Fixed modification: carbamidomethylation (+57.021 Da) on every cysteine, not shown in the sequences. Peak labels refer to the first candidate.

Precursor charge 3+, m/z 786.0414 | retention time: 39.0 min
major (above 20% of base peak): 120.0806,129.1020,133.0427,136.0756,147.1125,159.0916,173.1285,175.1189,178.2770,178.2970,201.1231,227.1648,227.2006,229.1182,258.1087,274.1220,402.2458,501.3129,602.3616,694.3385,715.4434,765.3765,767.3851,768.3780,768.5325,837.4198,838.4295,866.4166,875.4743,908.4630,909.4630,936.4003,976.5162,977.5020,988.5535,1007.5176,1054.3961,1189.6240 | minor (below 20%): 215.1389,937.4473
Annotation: {"y1 +R": 175.12, "y3 +VQ": 402.25, "y4 +V": 501.31, "y5 +T": 602.36, "y6 +L": 715.44, "y7 +C": 875.47, "y8 +L": 988.55, "y10 +NS": 1189.62, "b9": 1054.40, "y13-NH3++": 765.38, "immonium F": 120.08, "immonium C(cam)": 133.04}
Interpretation: MGFCSVQEDINSLCLTVVQR (probable, 90%)
Error: +0.1 ppm; Matched intensity: 37%; Protein's organism: Mus musculus; Measured neutral mass: 2355.102 Da; Stretches of unproven order: M1-D9, N11-S12, V18-Q19

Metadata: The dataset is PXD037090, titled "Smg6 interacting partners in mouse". The material is from Mus musculus. Experimental condition: material: chromatoid body from testis; genotype: Smg6 germ-cell conditional knockout (Ngn3-Cre); extract: DDX4 immunoprecipitation (chromatoid body isolation). Protein digestion was performed with trypsin. Tandem mass spectra were obtained on LTQ Orbitrap Elite by means of HCD fragmentation.